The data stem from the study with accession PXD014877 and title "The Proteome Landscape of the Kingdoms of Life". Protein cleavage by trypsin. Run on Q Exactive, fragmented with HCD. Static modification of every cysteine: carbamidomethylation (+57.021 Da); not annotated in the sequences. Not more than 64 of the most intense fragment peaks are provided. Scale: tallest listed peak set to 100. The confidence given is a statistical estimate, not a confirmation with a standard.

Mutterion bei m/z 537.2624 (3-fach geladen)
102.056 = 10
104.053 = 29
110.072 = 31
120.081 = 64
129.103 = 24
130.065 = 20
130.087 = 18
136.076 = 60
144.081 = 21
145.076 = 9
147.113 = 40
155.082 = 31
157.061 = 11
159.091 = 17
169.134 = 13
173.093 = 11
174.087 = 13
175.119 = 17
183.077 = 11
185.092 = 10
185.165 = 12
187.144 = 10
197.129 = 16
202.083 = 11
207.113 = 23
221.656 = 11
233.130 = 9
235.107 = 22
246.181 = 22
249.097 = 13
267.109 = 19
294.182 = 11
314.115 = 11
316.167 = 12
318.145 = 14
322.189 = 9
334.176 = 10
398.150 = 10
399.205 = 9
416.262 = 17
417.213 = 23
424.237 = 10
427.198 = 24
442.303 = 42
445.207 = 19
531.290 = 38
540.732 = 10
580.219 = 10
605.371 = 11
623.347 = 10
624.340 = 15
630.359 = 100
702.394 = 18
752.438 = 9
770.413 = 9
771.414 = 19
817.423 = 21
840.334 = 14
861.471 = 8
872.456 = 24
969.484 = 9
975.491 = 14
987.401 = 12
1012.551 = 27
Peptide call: EAMEHPYFYPVVK, high
Elemental formula: C77H108N16O20S
Monoisotopic mass: 1608.7647 Da
Matched intensity: 39%
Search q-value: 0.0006
Precursor neutral mass: 1608.765 Da
Order not shown by the fragments: E1-H5, P6-Y7, P10-V11
Annotation:
* 147.113 = y1
* 246.181 = y2
* 442.303 = y4
* 221.656 = y4++
* 605.371 = y5
* 752.438 = y6
* 1012.551 = y8
* 129.103 = y1-H2O
* 130.087 = y1-NH3
* 183.077 = b2-H2O
* 314.115 = b3-H2O
* 580.219 = b5-H2O
* 840.334 = b7-H2O
* 987.401 = b8-H2O
* 102.056 = a1
* 173.093 = a2
* 398.150 = MEH internal
* 104.053 = imm. M
* 110.072 = imm. H
* 120.081 = imm. F
* 136.076 = imm. Y